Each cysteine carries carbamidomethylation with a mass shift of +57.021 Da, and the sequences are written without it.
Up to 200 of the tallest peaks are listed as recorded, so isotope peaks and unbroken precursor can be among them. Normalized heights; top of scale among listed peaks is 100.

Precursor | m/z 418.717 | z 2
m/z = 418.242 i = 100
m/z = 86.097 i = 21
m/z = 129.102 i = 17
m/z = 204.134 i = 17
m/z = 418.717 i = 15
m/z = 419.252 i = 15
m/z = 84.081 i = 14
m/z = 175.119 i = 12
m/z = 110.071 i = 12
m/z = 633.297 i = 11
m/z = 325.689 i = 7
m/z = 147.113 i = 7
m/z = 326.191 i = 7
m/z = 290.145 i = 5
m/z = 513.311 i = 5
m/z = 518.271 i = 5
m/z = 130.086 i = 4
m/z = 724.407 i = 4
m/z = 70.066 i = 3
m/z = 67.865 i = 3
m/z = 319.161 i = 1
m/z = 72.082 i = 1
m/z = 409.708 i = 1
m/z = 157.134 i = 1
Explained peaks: 147.11 -> y1 | 204.13 -> y2 | 319.16 -> y3 | 518.27 -> b4 | 633.30 -> b5 | 129.10 -> y1-H2O | 130.09 -> y1-NH3 | 409.71 -> precursor-H2O++ | 418.72 -> precursor++ | 72.08 -> immonium V | 84.08 -> immonium K-NH3
Match: RVFDDGK [highly likely]
Calculated mass: 835.4188 Da
Matched intensity: 32%
Organism: Pseudomonas putida
Observed mass: 835.419 Da
Stretches of unproven order: R1-D4

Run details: Derived from Pseudomonas putida KT2440. Conditions of this sample: strain: PaW85 (KT2440 isogenic); material: whole cells; genotype: truA deletion; medium: M9 glucose + casamino acids; time: mid-log phase. The peptides result from digestion with trypsin. MS/MS acquired on LTQ Orbitrap XL.